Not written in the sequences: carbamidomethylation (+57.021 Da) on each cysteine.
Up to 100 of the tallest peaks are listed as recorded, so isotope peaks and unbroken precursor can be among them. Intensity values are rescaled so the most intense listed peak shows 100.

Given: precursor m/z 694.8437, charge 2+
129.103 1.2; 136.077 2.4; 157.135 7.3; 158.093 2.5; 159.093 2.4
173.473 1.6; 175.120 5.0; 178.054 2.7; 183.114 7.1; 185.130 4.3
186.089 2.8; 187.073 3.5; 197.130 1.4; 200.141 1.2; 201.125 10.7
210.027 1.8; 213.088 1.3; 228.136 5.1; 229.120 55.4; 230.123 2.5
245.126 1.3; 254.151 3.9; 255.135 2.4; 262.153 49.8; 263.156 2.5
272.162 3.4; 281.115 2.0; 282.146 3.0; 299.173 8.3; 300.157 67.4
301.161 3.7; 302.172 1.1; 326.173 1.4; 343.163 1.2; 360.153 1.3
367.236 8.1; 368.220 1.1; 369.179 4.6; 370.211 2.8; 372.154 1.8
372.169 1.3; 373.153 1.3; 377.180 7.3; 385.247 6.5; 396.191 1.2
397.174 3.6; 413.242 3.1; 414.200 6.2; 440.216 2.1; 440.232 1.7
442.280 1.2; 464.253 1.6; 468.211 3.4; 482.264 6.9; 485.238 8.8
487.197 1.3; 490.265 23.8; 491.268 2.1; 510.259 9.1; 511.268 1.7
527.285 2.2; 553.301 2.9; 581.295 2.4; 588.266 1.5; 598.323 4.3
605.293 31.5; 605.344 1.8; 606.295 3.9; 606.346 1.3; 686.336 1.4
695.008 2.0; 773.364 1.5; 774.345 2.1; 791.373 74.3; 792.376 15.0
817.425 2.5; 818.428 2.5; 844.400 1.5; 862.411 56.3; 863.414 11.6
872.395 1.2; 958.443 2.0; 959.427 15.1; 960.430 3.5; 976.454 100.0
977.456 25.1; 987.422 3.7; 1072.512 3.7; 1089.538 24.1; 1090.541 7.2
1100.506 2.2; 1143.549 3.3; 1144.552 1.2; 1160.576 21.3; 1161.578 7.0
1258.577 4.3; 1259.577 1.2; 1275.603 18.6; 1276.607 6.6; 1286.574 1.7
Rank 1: IDALNAWDLDSR
Chance of being right: 99%
Modifications: none | Elemental formula: C60H93N17O21 | Monoisotopic mass: 1387.6732 Da | Precursor mass error: -0.2 ppm | Share of listed intensity explained: 88% | Cleavages seen: 11 of 11 | Source protein: Energy-dependent translational throttle protein EttA (oleB, Q1Q5R4) | Residues: 137-148 | Species: Kuenenia stuttgartiensis | Precursor neutral mass: 1387.673 Da | Stretches of unproven order: none
Labelled peaks:
157.135 AL-CO internal
158.093 y1-NH3
159.093 W immonium
175.120 y1
185.130 AL internal
186.089 NA internal
187.073 DA internal
200.141 LN-CO internal
201.125 a2
228.136 LN internal
229.120 b2
230.123 b2 isotope
245.126 y2-NH3
262.153 y2
263.156 y2 isotope
272.162 a3
282.146 b3-H2O
299.173 ALN internal
300.157 b3
301.161 b3 isotope
360.153 y3-NH3
370.211 ALNA internal
372.169 NAW internal
373.153 AWD internal
377.180 y3
385.247 a4
396.191 y6 2+
413.242 b4
414.200 DALN internal
487.197 NAWD internal
490.265 y4
491.268 y4 isotope
510.259 b5-NH3
527.285 b5
581.295 b6-NH3
588.266 y5-NH3
598.323 b6
605.293 y5
606.295 y5 isotope
686.336 parent-NH3 2+
773.364 y6-H2O
774.345 y6-NH3
791.373 y6
792.376 y6 isotope
844.400 y7-H2O
862.411 y7
863.414 y7 isotope
958.443 y8-H2O
959.427 y8-NH3
960.430 y8-NH3 isotope
976.454 y8
977.456 y8 isotope
1072.512 y9-NH3
1089.538 y9
1090.541 y9 isotope
1143.549 y10-NH3
1144.552 y10-NH3 isotope
1160.576 y10
1161.578 y10 isotope
1258.577 y11-NH3
1259.577 y11-NH3 isotope
1275.603 y11
1276.607 y11 isotope

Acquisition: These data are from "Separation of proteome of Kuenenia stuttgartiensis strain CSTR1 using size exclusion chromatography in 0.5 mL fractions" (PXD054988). Species of origin: Candidatus Kuenenia stuttgartensis. Experimental condition: run type: fraction series; strain: CSTR1; material: cell extract; extract: size exclusion fraction F18 (0.5 mL); fraction: F18. The proteins were cleaved with trypsin. How were the spectra acquired? On Orbitrap Fusion, using HCD.